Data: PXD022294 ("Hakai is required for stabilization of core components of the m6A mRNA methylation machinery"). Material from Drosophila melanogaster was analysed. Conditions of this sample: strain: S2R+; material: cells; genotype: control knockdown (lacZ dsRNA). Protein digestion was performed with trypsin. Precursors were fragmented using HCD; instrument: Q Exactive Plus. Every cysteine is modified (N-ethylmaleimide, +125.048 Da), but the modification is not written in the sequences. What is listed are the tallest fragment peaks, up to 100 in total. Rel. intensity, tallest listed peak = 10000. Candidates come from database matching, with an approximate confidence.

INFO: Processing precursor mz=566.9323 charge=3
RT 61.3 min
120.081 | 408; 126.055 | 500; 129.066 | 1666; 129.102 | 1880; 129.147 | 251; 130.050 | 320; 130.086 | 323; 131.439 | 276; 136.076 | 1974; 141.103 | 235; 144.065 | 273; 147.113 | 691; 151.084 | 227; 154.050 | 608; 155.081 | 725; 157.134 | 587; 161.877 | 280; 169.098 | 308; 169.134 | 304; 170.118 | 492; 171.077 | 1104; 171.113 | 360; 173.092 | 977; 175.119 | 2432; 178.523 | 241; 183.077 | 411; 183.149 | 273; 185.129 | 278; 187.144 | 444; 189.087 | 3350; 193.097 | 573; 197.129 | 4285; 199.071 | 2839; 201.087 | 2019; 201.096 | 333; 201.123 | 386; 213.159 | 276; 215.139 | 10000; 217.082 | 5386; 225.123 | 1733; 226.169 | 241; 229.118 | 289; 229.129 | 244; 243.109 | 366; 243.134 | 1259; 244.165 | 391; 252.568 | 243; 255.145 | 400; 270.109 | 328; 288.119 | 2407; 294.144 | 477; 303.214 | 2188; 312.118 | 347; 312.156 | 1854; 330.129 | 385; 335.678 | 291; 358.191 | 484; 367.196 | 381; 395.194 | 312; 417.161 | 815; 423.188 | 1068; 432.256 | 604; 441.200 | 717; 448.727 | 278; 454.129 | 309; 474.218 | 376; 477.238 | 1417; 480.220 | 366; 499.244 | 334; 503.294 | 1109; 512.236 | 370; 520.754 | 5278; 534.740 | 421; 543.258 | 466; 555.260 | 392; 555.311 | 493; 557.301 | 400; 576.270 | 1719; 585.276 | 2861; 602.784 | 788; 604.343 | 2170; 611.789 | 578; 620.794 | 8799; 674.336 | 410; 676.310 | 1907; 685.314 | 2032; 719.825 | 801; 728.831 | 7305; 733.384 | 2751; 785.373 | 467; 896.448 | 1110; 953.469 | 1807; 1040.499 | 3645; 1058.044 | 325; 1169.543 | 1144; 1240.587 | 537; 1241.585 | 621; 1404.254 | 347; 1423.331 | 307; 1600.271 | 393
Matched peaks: 175.119 is y1 | 303.214 is y2 | 432.256 is y3 | 503.294 is y4 | 604.343 is y5 | 733.384 is y6 | 367.196 is y6²⁺ | 896.448 is y7 | 448.727 is y7²⁺ | 953.469 is y8 | 477.238 is y8²⁺ | 1040.499 is y9 | 520.754 is y9²⁺ | 1169.543 is y10 | 585.276 is y10²⁺ | 1240.587 is y11 | 620.794 is y11²⁺ | 685.314 is y12²⁺ | 728.831 is y13²⁺ | 785.373 is y14²⁺ | 243.134 is b2 | 358.191 is y6-H2O²⁺ | 576.270 is y10-H2O²⁺ | 611.789 is y11-H2O²⁺ | 676.310 is y12-H2O²⁺ | 719.825 is y13-H2O²⁺ | 225.123 is b2-H2O | 312.156 is b3-H2O | 441.200 is b4-H2O | 512.236 is b5-H2O | 215.139 is a2 | 155.081 is int(TA-H2O) | 173.092 is int(TA) | 183.077 is int(EA-H2O) | 189.087 is int(SE-CO) | 199.071 is int(SE-H2O) | 201.087 is int(EA) | 201.123 is int(IS) | 217.082 is int(SE) | 270.109 is int(SEA-H2O) | 288.119 is int(SEA) | 312.118 is int(EAE-H2O) | 330.129 is int(EAE) | 417.161 is int(SEAE) | 136.076 is immonium Y | 1241.585 is y11+i
Best match: EISEAESGYETAEKR
Assignment confidence: 99%
Chemical formula: C70H111N19O30
Theoretical neutral mass: 1697.7744 Da
Observed mass: 1697.775 Da
Residues whose order the peaks leave open: none